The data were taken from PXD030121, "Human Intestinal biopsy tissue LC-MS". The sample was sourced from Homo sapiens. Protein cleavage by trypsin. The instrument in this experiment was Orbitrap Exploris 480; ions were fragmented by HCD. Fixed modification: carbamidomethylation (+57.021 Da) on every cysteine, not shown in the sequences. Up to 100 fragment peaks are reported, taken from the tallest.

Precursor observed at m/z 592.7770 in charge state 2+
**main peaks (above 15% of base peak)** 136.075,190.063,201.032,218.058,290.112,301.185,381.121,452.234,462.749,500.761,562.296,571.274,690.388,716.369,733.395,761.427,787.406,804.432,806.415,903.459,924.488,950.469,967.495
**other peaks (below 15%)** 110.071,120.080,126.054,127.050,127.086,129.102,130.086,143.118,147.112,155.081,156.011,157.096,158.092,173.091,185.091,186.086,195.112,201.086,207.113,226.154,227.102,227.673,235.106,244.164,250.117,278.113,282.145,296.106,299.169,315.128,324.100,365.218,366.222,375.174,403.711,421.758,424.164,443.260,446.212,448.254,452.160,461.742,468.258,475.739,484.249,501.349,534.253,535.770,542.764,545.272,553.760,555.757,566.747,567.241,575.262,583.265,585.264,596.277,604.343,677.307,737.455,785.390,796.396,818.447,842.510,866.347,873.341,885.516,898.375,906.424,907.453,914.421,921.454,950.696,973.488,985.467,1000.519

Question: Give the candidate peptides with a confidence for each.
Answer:
- GCYAK[Carbamyl]NFGPK (strong)

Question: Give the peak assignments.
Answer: 120.080 = imm. F | 127.086 = internal GP-CO | 129.102 = y_1-H2O | 130.086 = y_1-NH3 | 136.075 = imm. Y | 147.112 = y_1 | 155.081 = internal GP | 190.063 = a_2 | 207.113 = internal YA-CO | 218.058 = b_2 | 226.154 = y_2-H2O | 235.106 = internal YA | 244.164 = y_2 | 296.106 = internal CY-CO | 301.185 = y_3 | 324.100 = internal CY | 381.121 = b_3 | 424.164 = a_4 | 448.254 = y_4 | 452.160 = b_4 | 475.739 = y_8-NH3(2+) | 484.249 = y_8(2+) | 545.272 = y_5-NH3 | 555.757 = y_9-NH3(2+) | 562.296 = y_5 | 716.369 = y_6-NH3 | 733.395 = y_6 | 787.406 = y_7-NH3 | 804.432 = y_7 | 950.469 = y_8-NH3 | 967.495 = y_8